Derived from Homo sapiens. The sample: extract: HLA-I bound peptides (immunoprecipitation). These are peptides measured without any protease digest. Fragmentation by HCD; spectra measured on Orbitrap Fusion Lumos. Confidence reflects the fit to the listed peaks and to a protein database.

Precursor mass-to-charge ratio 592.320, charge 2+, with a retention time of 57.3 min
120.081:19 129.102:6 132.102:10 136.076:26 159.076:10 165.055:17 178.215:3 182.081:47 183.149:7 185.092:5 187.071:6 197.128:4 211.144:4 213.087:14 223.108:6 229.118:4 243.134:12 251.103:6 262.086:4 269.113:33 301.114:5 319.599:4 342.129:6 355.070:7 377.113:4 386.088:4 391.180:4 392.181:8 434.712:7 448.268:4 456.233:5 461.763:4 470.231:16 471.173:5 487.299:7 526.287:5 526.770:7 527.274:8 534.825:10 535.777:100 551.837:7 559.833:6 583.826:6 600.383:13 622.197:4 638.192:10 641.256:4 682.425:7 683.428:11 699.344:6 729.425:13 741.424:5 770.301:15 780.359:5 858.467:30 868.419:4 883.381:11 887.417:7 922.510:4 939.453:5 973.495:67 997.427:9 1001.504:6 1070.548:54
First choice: IPDEELRQAL
Confidence: 0.99
Modified residues: none | Share of listed intensity explained: 47% | Backbone bonds with an ion: 7 of 9 | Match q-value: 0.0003 | Precursor neutral mass: 1182.625 Da
Fragment matches:
132.102  y1
183.149  a2
185.092  PD-CO internal
211.144  b2
213.087  PD internal
243.134  EL internal
342.129  PDE internal
471.173  PDEE internal
487.299  y4
526.770  b9^2
527.274  b9^2 iso1
535.777  y9^2
600.383  y5
729.425  y6
858.467  y7
973.495  y8
1070.548  y9